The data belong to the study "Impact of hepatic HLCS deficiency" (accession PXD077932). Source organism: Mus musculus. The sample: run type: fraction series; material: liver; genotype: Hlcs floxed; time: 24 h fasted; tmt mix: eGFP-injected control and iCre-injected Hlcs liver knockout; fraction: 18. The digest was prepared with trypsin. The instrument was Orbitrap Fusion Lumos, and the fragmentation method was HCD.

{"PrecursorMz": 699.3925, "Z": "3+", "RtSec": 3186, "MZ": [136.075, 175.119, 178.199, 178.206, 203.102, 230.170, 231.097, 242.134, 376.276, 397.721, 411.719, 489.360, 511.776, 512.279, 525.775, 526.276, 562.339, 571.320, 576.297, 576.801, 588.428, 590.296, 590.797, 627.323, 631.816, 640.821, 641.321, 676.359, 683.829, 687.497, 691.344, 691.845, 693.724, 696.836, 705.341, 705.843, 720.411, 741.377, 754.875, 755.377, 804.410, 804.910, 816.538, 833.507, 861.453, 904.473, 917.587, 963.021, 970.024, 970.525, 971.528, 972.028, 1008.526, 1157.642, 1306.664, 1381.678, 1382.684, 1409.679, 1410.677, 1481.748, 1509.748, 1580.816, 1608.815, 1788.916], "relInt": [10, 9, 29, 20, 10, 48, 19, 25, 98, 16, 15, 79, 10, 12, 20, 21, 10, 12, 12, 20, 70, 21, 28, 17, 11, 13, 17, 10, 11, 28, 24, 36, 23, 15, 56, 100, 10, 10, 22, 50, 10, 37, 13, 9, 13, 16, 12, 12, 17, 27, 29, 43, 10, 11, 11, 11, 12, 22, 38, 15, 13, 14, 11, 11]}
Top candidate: (+229.16)-SGRYEVEETEVVIK(+229.16) 99%
Mods: a TMT 6/10/11-plex tag on the N-terminus and a TMT 6/10/11-plex tag on K14
Monoisotopic mass: 2095.1567 Da
Mass error: -0.5 ppm
Explained intensity: 46%
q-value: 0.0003
Observed mass: 2095.156 Da
Peak assignments:
  376.276 y1
  489.360 y2
  588.428 y3
  687.497 y4
  816.538 y5
  917.587 y6
  411.719 b5 2+
  525.775 b7 2+
  590.296 b8 2+
  640.821 b9 2+
  1409.679 b10
  705.341 b10 2+
  754.875 b11 2+
  804.410 b12 2+
  676.359 b4-NH3
  904.473 b6-NH3
  631.816 b9-H2O 2+
  1381.678 a10
  693.724 precursor-NH3 3+
  136.075 Imm-Y
  230.170 tag ion
  526.276 b7 2+ M+1
  590.797 b8 2+ M+1
  641.321 b9 2+ M+1
  1382.684 a10 M+1